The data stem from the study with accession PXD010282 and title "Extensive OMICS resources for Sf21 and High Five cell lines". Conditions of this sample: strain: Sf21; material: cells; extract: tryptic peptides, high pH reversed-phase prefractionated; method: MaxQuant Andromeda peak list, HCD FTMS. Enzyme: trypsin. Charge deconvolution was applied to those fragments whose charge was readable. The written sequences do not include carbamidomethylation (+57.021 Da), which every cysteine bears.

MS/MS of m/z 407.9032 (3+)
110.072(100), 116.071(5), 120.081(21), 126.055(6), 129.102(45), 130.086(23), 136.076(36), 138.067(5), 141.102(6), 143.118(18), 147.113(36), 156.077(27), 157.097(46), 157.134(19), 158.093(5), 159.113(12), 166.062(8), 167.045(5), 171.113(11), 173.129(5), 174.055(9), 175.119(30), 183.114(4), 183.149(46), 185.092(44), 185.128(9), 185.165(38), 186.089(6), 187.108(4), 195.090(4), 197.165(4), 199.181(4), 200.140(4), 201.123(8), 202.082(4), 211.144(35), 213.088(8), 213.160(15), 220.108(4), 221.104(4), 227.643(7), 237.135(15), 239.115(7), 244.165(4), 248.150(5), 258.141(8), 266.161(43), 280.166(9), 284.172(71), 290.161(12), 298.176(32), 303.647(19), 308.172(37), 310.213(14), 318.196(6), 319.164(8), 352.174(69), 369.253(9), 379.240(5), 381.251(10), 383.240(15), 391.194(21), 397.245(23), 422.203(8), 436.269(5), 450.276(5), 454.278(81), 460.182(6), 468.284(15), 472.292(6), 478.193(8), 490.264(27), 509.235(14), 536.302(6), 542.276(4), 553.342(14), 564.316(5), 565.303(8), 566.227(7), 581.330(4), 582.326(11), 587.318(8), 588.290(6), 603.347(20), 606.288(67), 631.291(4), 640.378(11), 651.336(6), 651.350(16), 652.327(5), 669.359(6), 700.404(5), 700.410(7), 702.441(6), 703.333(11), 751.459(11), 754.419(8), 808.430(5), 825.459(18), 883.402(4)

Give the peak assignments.
ion	m/z
y1 +K	147.113
y2 +H	284.172
y3 +V	383.240
y4 +A	454.278
y4 2+	227.643
y5 +V	553.342
y6 +S	640.378
y7 +N	754.419
y8 +A	825.459
b2 +SP	185.092
b3 +L	298.176
b4 +V	397.245
b5 +A	468.284
b6 +N	582.326
b7 +S	669.359
y1-H2O	129.102
y1-NH3	130.086
y2-H2O	266.161
y4-H2O	436.269
y8-NH3	808.430
b3-H2O	280.166
b5-H2O	450.276
b6-H2O	564.316
b6-NH3	565.303
b7-H2O	651.350
b7-NH3	652.327
a2	157.097
a4	369.253
int. AVH	308.172
int. PLV	310.213
int. PLVA	381.251
immonium H	110.072

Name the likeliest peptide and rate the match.
SPLVANSVAVHK 99%

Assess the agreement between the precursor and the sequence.
m/z calculated: 407.9032. Resulting error: 0.0 ppm.

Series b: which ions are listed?
b2, b3, b4, b5, b6 and b7.

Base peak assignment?
Assignment for m/z 110.072: immonium H, i.e. the immonium ion of histidine.

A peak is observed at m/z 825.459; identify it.
You are looking at y8 at m/z 825.459, which corresponds to the last 8 residues (ANSVAVHK), charge 1+.